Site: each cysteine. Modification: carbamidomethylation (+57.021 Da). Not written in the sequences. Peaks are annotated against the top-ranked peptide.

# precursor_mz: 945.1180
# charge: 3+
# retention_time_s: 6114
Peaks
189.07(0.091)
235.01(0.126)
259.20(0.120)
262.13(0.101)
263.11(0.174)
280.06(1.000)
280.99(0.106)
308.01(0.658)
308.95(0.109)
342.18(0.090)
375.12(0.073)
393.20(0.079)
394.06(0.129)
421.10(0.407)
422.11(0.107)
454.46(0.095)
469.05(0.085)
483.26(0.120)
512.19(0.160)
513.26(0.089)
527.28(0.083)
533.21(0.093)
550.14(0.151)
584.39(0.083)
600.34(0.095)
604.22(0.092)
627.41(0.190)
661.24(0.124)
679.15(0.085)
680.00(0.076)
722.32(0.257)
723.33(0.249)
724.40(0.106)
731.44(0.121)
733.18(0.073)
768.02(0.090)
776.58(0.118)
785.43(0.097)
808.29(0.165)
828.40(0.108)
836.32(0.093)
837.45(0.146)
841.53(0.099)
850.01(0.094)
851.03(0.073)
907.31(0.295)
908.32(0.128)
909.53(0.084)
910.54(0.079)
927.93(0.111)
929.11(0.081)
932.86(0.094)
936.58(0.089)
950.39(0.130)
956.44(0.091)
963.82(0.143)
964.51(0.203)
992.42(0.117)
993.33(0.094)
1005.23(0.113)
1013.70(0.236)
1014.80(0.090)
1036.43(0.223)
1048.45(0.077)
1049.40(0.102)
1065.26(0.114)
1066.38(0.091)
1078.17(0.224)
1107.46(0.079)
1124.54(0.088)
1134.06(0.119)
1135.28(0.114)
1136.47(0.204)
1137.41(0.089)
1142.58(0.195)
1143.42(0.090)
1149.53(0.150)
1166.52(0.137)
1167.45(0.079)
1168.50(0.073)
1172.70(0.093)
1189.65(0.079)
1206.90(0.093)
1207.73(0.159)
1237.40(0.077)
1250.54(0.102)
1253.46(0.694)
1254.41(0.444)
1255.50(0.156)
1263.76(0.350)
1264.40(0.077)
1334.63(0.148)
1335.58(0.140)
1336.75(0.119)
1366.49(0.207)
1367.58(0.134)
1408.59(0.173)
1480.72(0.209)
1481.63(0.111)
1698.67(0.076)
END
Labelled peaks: {"262.13": "y2", "280.06": "a2", "308.01": "b2", "375.12": "y3", "393.20": "a3", "421.10": "b3", "422.11": "b3 M+1", "512.19": "y4", "550.14": "b4", "627.41": "y11++", "679.15": "b5", "722.32": "y6", "776.58": "y14++", "808.29": "b6", "836.32": "y7", "850.01": "y15++", "907.31": "b7", "908.32": "b7 M+1", "950.39": "y8", "963.82": "y17++", "992.42": "a8", "1013.70": "y18++", "1048.45": "y9-NH3", "1078.17": "y19++", "1107.46": "a9", "1142.58": "y20++", "1166.52": "y10", "1167.45": "y10 M+1", "1206.90": "y21++", "1253.46": "y11", "1254.41": "y11 M+1", "1263.76": "y22++", "1264.40": "b10-H2O", "1366.49": "y12", "1367.58": "y12 M+1", "1480.72": "y13", "1481.63": "y13 M+1", "1698.67": "y15"}
Ranked matches:
1. CFLEEEVLDFANISTDNNPIHLDK, probability 0.99
PTMs: only the fixed ones | Calculated mass: 2832.3276 Da | Precursor error: +1.6 ppm | Backbone bonds with an ion: 18 of 23 | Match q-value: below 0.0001 | Stretches of unproven order: C1-F2, L8-D9, T15-D16, P19-I20, D23-K24

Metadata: The biological material was derived from Filifactor alocis. Sample details: material: cells; medium: fastidious anaerobe agar; time: 3 days; extract: tryptic digest (PreOmics iST). Enzymatic digestion was performed using trypsin. Instrument: Orbitrap Fusion, HCD. MS2 resolution: low (0.5 m/z tolerance).